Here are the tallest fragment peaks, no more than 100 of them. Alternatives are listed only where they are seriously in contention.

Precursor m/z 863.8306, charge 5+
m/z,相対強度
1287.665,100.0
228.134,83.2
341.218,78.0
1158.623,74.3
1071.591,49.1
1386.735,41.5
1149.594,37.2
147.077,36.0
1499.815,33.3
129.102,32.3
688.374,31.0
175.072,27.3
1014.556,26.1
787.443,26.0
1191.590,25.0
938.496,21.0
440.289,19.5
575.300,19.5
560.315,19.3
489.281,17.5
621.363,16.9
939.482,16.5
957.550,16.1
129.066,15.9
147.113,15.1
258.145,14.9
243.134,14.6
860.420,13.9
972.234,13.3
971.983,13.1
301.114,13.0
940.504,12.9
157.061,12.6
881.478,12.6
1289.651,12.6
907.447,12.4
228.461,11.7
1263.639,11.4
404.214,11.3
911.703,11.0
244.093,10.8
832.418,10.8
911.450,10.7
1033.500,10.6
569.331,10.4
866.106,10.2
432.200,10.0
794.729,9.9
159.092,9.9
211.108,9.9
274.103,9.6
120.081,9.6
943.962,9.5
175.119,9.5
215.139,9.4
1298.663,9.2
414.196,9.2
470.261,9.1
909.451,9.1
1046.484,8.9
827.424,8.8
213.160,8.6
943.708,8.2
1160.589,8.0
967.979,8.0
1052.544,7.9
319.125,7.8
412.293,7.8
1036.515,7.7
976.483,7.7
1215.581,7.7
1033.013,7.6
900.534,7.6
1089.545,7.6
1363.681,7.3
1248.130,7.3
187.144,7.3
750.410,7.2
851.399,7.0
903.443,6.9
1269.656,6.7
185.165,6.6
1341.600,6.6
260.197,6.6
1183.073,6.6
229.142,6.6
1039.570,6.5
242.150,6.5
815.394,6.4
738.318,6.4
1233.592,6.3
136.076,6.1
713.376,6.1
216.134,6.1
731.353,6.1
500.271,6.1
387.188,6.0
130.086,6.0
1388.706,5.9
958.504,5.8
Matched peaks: 147.11 is y1 +K | 260.20 is y2 +L | 621.36 is y5 +PYT | 881.48 is y7 +PY | 938.50 is y8 +G | 1052.54 is y9 +N | 1149.59 is y10 +P | 575.30 is y10²⁺ | 1263.64 is y11 +N | 907.45 is y15²⁺ | 1033.01 is y17²⁺ +NH | 1089.55 is y18²⁺ +L | 1191.59 is y20²⁺ +GF | 794.73 is y20³⁺ | 1248.13 is y21²⁺ +L | 832.42 is y21³⁺ | 1298.66 is y22²⁺ +T | 866.11 is y22³⁺ | 175.07 is b2 +SS | 319.13 is b4 +SG | 860.42 is b8 | 1183.07 is b22²⁺ | 129.10 is y1-H2O | 130.09 is y1-NH3 | 1289.65 is y22-H2O²⁺ | 157.06 is b2-H2O | 244.09 is b3-H2O | 301.11 is b4-H2O | 414.20 is b5-H2O | 851.40 is b16-H2O²⁺ | 147.08 is a2 | 258.15 is int(SGL) | 274.10 is int(SDA) | 387.19 is int(SDAL) | 120.08 is imm F | 136.08 is imm Y | 159.09 is imm W
Top hit: SSSGLLEWESKSDALETLGFLNHYQMKNPNGPYPYTLK
Probability: 90%
Not ruled out: -
Modifications: none
Matched intensity: 32%
Backbone bonds with an ion: 18 of 37
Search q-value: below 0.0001
From protein: Heterogeneous nuclear ribonucleoprotein L (HNRNPL, P14866)
Residues: 542-579
Taxon: Homo sapiens
Observed mass: 4314.117 Da

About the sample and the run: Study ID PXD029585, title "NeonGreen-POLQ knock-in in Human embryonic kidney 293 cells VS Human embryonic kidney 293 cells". The sample was prepared from Homo sapiens. The sample: strain: HEK-293T; material: nuclear extract; extract: mNeonGreen-Trap immunoprecipitation. Peptides were generated by digestion with trypsin. The fragmentation method was HCD, and the measurements were made on Orbitrap Exploris 480.